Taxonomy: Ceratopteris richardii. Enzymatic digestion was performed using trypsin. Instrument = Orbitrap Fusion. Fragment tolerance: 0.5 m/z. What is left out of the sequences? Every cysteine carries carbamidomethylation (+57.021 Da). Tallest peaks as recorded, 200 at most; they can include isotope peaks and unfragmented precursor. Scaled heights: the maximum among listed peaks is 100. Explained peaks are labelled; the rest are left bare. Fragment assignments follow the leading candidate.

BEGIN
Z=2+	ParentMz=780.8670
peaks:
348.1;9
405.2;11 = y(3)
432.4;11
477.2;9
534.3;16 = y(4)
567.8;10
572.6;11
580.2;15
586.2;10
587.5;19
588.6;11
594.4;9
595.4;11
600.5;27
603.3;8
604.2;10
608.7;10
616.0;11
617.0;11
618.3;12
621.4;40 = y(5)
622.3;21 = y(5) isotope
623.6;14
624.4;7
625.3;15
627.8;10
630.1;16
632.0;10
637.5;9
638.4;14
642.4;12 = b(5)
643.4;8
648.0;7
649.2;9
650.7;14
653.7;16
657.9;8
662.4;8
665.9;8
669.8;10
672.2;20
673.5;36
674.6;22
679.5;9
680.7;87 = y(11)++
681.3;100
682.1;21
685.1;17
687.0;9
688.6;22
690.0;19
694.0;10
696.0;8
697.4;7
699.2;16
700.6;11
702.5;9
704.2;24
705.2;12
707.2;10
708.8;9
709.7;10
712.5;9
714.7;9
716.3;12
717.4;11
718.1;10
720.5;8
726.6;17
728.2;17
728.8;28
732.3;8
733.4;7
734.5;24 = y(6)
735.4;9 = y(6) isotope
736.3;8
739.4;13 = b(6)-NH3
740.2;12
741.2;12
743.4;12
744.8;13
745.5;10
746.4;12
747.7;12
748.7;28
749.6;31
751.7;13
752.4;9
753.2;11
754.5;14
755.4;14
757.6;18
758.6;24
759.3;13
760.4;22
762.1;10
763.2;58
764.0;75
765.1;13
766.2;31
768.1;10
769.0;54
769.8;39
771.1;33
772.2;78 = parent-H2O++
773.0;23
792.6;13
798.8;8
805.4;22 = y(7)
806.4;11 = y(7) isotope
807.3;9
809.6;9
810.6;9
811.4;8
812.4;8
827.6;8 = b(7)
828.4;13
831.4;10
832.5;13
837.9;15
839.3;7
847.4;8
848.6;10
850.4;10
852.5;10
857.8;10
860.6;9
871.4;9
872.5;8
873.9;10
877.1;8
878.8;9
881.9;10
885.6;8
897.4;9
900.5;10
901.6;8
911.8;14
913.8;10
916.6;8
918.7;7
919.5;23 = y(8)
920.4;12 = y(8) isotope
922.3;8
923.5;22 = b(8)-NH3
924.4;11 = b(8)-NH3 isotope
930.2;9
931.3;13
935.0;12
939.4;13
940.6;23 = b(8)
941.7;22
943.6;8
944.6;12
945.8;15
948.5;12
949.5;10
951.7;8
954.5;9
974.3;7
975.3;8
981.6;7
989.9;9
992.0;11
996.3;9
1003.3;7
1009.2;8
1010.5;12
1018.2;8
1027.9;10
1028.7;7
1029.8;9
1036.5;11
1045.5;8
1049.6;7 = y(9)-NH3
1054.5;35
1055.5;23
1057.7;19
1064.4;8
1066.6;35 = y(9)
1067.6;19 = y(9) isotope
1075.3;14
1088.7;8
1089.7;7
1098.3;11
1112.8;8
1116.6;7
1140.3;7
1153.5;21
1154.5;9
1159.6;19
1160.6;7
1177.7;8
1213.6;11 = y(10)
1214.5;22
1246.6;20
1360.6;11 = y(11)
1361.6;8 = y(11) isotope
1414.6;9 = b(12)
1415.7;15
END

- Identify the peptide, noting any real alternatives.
  SIFM[+15.9949]FNALSEEEK (very strong, 99%)